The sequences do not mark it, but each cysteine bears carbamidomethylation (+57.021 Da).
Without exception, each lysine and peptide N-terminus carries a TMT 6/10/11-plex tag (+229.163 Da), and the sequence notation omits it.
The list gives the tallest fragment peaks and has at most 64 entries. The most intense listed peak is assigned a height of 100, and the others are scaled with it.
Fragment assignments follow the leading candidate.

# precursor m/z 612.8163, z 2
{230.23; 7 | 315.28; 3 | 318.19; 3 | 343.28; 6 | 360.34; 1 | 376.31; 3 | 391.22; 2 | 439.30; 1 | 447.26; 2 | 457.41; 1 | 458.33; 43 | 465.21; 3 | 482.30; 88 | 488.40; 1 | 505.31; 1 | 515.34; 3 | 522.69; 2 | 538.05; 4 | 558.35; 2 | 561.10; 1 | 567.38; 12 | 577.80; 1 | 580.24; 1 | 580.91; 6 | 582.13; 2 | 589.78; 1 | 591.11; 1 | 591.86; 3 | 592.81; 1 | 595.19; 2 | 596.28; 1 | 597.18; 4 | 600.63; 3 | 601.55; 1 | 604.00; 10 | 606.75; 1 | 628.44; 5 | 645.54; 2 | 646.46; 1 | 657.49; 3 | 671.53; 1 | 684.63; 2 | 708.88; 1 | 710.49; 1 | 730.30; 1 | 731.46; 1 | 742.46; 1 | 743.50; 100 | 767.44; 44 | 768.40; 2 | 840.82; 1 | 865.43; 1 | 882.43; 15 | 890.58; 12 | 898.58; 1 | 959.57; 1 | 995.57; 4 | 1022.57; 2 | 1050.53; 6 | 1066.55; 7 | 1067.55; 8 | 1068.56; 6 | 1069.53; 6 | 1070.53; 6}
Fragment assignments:
- y3, 482.30
- y4, 597.18
- y6, 767.44
- y7, 882.43
- b1, 343.28
- b2, 458.33
- b3, 515.34
- b4, 628.44
- b5, 743.50
- b6, 890.58
- b7, 1050.53
- y2-NH3, 318.19
- y3-NH3, 465.21
- a1, 315.28
- parent-H2O++, 604.00
- y6 M+1, 768.40
Best match: IDGLDFCR (prob. 99%)
Species: Homo sapiens

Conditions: Material from Homo sapiens was analysed. The sample: run type: fraction series; strain: Jurkat; material: cells; health: T-cell acute lymphoblastic leukemia cell line; time: 4 hours; tmt channels: vehicle (DMSO) x3, ALV1 1 µM, ALV2 1 µM; fraction: 8. The enzyme used for digestion was trypsin. Fragmentation: CID; instrument: Orbitrap Fusion Lumos. Low-resolution MS/MS; allow 0.5 m/z on fragment masses.